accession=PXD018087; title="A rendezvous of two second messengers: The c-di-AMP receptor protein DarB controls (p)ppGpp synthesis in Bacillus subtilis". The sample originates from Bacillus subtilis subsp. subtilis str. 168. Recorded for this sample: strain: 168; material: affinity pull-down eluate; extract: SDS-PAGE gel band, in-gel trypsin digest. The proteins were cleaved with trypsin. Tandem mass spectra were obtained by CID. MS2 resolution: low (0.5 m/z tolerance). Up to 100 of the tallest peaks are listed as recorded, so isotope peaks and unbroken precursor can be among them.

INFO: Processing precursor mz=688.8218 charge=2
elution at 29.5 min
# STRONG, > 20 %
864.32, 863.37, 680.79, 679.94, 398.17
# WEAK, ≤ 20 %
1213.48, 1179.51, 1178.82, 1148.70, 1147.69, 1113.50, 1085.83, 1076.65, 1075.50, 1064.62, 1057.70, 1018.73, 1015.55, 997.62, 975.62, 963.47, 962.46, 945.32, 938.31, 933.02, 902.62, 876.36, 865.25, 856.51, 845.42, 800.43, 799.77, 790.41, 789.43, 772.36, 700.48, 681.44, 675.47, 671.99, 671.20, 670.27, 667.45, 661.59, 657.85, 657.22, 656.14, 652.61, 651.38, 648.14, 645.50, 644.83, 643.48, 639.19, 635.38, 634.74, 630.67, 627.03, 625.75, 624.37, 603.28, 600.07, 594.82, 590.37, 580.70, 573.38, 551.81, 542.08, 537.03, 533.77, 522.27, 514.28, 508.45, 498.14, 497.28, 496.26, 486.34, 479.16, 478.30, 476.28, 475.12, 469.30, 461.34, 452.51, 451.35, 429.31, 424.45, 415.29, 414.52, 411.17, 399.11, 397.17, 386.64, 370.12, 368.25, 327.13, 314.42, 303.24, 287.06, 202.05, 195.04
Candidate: QTGGAVPDEEM[Oxidation]VK (99%)
Calculated mass: 1375.6289 Da; Mass error: +0.1 ppm; Order not shown by the fragments: Q1-T2, G3-A5, P7-D8, E9-K13
Annotation: 327.13 b4-17, 398.17 b5-17, 399.11 b5-17 13C, 486.34 a6, 496.26 b6-18, 497.28 b6-17, 498.14 b6-17 13C, 514.28 b6, 651.38 y5, 679.94 parent-18^2, 863.37 y7, 864.32 y7 13C, 962.46 y8, 963.47 y8 13C, 1015.55 y9-18, 1147.69 y11, 1148.70 y11 13C